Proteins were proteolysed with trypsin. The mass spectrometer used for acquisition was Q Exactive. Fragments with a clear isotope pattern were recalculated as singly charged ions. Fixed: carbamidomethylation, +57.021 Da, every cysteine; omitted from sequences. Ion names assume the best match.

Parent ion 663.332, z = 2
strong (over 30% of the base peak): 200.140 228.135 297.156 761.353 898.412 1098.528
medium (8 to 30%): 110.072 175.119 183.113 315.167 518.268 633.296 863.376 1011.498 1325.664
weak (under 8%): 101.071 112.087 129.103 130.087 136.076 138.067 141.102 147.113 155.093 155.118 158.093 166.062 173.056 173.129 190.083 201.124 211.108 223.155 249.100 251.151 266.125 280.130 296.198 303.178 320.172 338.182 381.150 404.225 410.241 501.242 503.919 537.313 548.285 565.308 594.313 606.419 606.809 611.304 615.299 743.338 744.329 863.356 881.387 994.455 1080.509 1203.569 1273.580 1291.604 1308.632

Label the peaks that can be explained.
y1 +R (175.119); y2 +Q (303.178); y3 +T (404.225); y4 +N (518.268); y5 +D (633.296); y6 +Q (761.353); y7 +H (898.412); y8 +I (1011.498); y9 +S (1098.528); b2 +NL (228.135); b3 +S (315.167); b5 +IH (565.308); y1-NH3 (158.093); y4-NH3 (501.242); y6-H2O (743.338); y6-NH3 (744.329); y7-NH3 (881.387); y9-H2O (1080.509); b2-NH3 (211.108); b3-H2O (297.156); b4-H2O (410.241); b5-NH3 (548.285); b6-H2O++ (338.182); a2 (200.140); a5 (537.313); precursor (1325.664); internal LS-CO (173.129); internal LS-H2O (183.113); internal LS (201.124); internal IH-CO (223.155); internal IH (251.151); internal HQ (266.125); internal HQD (381.150); imm. Q (101.071); imm. H (110.072); imm. R-NH3 (112.087)

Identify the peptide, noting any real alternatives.
NLSIHQDNTQR - 99%

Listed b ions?
b2, b3 and b5.

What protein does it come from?
Cohesin subunit SA-1 (STAG1, Q8WVM7), residues 239 to 249.

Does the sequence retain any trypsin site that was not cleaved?
It has none.

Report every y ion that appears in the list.
y1, y2, y3, y4, y5, y6, y7, y8 and y9.